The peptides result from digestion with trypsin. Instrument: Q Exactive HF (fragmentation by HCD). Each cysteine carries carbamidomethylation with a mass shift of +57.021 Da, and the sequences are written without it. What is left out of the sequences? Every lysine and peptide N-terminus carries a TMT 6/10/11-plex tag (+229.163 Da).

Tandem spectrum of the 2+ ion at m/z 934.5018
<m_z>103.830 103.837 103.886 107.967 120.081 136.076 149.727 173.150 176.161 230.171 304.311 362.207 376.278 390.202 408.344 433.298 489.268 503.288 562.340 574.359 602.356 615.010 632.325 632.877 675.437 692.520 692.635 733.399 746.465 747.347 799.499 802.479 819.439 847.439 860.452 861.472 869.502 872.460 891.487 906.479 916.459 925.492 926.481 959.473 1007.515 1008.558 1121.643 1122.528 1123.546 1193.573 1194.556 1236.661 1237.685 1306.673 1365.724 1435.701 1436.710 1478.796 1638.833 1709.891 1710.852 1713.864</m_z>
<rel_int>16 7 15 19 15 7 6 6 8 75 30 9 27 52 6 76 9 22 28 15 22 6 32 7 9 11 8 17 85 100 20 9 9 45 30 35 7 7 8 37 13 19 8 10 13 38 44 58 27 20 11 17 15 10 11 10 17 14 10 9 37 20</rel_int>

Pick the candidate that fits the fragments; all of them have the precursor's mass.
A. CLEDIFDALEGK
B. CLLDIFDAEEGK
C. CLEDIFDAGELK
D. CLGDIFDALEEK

Option: A; peptide: CLEDIFDALEGK. A count of matched b and y ions gives 21 for A, 9 for B, 17 for C and 5 for D.

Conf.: almost certain
Assigned peaks: 376.278 is y1, 433.298 is y2, 562.340 is y3, 675.437 is y4, 746.465 is y5, 861.472 is y6, 1008.558 is y7, 1121.643 is y8, 1236.661 is y9, 1365.724 is y10, 1478.796 is y11, 390.202 is b1, 503.288 is b2, 632.325 is b3, 747.347 is b4, 860.452 is b5, 1007.515 is b6, 1122.528 is b7, 1193.573 is b8, 1306.673 is b9, 1435.701 is b10, 362.207 is a1, 925.492 is p-H2O++, 120.081 is Imm-F, 230.171 is intact tag, 1436.710 is b10 iso1